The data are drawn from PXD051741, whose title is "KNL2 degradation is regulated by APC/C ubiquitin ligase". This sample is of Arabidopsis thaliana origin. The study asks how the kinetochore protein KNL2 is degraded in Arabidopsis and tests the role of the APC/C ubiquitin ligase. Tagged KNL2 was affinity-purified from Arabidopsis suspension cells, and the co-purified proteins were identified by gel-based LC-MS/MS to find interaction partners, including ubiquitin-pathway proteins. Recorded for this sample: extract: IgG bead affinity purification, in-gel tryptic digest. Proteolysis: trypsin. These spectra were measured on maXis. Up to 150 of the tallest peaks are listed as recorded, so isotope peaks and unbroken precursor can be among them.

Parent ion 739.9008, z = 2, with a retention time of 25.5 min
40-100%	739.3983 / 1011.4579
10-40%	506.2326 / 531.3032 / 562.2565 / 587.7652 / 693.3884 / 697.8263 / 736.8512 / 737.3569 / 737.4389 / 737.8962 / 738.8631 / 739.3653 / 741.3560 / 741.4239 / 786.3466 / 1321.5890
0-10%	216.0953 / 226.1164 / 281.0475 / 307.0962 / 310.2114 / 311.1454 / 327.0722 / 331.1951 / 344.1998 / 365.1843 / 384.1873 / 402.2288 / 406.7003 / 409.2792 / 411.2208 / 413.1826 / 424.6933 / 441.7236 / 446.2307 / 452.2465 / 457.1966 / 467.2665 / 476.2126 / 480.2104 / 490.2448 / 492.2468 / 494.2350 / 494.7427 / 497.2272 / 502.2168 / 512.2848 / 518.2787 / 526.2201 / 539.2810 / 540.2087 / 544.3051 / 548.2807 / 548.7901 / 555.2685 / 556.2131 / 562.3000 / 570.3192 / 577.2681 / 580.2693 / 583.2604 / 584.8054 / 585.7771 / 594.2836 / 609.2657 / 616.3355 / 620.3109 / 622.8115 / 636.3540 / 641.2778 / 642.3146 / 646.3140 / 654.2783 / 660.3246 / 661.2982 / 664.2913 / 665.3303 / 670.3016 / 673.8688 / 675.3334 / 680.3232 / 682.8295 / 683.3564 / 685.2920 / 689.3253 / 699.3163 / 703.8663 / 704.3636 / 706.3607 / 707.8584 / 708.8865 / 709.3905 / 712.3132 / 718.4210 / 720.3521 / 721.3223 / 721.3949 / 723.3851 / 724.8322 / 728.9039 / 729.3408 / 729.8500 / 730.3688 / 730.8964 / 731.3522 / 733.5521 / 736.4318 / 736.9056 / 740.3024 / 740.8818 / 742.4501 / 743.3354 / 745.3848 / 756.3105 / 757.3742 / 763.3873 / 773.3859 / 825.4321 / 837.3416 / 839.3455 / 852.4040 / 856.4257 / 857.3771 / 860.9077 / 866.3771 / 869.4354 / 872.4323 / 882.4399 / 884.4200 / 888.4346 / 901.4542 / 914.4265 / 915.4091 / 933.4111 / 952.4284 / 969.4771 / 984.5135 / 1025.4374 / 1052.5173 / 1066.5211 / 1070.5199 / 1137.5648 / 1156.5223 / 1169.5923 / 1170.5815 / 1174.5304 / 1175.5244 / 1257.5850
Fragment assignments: b3+ 310.2114; b4+ 409.2792; y8++ 441.7236; y5-NH3+ 512.2848; y6+ 616.3355; y13++ 683.3564; p-H2O++ 730.8964; y7+ 745.3848; y8+ 882.4399; y9+ 969.4771; y10-H2O+ 1052.5173; y10+ 1070.5199; y11+ 1169.5923
Peptide candidates:
1) LPVVTSHESSPVAR (confidence 90%)
Cleavages seen: 7 of 13 | Protein match: Serine/threonine-protein phosphatase 2A 55 kDa regulatory subunit B (At1g51690, A0A178WBC1) | Observed mass: 1477.787 Da | Stretches of unproven order: P2-V3, S9-R14